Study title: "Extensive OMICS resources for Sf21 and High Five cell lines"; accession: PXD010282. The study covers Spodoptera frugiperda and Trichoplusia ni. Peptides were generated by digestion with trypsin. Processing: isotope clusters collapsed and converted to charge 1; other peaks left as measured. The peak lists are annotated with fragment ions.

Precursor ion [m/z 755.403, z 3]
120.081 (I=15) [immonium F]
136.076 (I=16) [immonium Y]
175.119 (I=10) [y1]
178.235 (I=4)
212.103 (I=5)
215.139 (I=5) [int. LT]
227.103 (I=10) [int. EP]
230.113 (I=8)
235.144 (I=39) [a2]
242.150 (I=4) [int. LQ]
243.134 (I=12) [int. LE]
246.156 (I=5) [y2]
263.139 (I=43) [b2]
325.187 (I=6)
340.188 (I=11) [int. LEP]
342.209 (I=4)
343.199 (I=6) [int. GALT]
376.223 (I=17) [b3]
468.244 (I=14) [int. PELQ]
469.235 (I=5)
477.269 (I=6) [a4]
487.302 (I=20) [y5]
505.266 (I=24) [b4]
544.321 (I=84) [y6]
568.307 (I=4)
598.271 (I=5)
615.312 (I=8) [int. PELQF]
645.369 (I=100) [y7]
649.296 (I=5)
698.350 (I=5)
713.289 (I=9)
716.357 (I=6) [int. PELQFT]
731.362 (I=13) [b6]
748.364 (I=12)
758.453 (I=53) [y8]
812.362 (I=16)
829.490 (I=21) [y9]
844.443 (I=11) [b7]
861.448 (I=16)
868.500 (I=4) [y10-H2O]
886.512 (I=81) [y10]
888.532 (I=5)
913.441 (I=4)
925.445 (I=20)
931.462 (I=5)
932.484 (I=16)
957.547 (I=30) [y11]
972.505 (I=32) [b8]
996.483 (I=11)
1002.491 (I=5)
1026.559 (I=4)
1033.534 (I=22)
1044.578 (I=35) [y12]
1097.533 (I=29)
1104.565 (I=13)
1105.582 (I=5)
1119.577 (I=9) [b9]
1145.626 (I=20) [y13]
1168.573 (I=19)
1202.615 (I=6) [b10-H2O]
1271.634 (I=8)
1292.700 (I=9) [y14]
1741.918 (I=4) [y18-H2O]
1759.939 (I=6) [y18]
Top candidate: YVLEPELQFTSAGALTGGALAR [almost certain, 99%]
Modified residues: none | Formula: C102H162N26O32 | Calculated monoisotopic mass: 2263.1848 Da | Explained intensity: 74% | Source protein: UDP-glucose:glycoprotein glucosyltransferase (LOC113492729, A0A7E5VCZ8) | Protein's organism: Trichoplusia ni | Measured neutral mass: 2263.187 Da | Order taken from the database: Y1-V2, P5-E6, G18-L20